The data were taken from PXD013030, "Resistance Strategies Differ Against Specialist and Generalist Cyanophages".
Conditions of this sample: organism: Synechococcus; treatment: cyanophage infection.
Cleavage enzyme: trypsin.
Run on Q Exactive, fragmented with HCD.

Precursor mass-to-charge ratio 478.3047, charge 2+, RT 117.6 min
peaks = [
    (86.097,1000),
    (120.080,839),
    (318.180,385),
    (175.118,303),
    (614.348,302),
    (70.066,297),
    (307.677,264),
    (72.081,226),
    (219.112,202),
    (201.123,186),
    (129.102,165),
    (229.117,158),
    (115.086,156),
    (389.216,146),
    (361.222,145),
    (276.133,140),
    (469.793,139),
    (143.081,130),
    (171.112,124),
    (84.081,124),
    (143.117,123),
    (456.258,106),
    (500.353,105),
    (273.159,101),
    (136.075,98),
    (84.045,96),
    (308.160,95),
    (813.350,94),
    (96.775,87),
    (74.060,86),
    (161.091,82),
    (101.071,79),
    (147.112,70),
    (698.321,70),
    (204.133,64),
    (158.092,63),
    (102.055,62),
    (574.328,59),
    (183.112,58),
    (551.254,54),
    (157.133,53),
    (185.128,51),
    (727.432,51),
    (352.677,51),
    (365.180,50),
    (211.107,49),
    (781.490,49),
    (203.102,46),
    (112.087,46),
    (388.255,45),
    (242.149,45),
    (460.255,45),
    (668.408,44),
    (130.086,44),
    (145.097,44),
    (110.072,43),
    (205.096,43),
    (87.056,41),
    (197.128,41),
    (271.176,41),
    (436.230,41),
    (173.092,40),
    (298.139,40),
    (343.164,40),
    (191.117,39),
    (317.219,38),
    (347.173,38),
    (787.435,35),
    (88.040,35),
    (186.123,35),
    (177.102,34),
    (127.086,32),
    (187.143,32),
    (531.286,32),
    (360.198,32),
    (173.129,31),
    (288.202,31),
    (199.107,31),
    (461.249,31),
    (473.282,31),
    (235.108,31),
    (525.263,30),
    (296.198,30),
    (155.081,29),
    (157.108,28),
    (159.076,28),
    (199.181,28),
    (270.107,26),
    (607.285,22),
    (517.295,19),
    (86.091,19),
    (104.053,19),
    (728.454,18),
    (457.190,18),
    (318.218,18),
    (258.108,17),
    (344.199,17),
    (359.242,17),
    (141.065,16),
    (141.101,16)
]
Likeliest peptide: RAIDVILR 0.98
PTMs: none
Theoretical neutral mass: 954.5974 Da
Matched intensity: 24%
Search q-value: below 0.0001
Precursor neutral mass: 954.595 Da
What each peak is: 175.118 -> y1+, 288.202 -> y2+, 500.353 -> y4+, 456.258 -> b4+, 668.408 -> b6+, 781.490 -> b7+, 157.108 -> y1-H2O+, 158.092 -> y1-NH3+, 271.176 -> y2-NH3+, 469.793 -> p-NH3++, 72.081 -> imm. V, 86.097 -> imm. L/I, 88.040 -> imm. D, 112.087 -> imm. R-NH3